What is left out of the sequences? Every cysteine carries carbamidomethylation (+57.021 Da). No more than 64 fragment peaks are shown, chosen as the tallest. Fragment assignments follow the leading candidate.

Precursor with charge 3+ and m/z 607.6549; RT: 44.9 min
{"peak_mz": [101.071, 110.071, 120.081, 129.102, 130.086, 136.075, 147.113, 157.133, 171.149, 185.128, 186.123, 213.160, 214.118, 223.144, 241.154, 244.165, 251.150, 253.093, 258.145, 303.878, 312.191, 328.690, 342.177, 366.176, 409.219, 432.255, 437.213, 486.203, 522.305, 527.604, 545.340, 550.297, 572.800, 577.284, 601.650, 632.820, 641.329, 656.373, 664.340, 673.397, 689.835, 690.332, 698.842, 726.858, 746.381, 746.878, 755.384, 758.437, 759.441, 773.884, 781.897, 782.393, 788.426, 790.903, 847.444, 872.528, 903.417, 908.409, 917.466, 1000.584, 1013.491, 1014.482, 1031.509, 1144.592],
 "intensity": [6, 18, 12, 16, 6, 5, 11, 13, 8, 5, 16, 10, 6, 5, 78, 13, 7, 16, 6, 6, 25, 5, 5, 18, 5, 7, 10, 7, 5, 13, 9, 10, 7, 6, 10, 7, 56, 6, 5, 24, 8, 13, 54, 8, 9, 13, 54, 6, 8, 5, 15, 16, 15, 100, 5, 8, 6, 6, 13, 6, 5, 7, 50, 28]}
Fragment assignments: y1 at 147.113 | y3 at 432.255 | y4 at 545.340 | y5 at 673.397 | y6 at 788.426 | y7 at 917.466 | y8 at 1031.509 | y9 at 1144.592 | y9^2 at 572.800 | y10^2 at 641.329 | y11^2 at 698.842 | y12^2 at 755.384 | y13^2 at 790.903 | y13^3 at 527.604 | y14^2 at 847.444 | b2 at 241.154 | b3 at 312.191 | y1-18 at 129.102 | y1-17 at 130.086 | y2-18 at 258.145 | y5-17 at 656.373 | y5-17^2 at 328.690 | y8-18 at 1013.491 | y8-17 at 1014.482 | y10-17^2 at 632.820 | y11-18^2 at 689.835 | y11-17^2 at 690.332 | y12-18^2 at 746.381 | y12-17^2 at 746.878 | y13-18^2 at 781.897 | y13-17^2 at 782.393 | b2-18 at 223.144 | a2 at 213.160 | precursor-18^3 at 601.650 | internal-LA-28 at 157.133 | internal-LA at 185.128 | internal-HL at 251.150 | internal-DH at 253.093 | internal-IDH at 366.176 | internal-AIDH at 437.213 | Imm-Q at 101.071 | Imm-H at 110.071
Potential peptides:
- (+27.99)-VLAIDHLNEDQLREK | 80%
Precursor neutral mass: 1819.943 Da

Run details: The sample was obtained from Homo sapiens. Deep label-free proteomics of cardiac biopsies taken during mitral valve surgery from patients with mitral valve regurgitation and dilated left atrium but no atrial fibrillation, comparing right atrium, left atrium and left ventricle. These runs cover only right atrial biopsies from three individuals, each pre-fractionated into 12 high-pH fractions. Sample conditions: material: right atrium biopsy; clinical group: mitral valve regurgitation; fraction: 8. Proteolysis: trypsin. Setup: Q Exactive, HCD.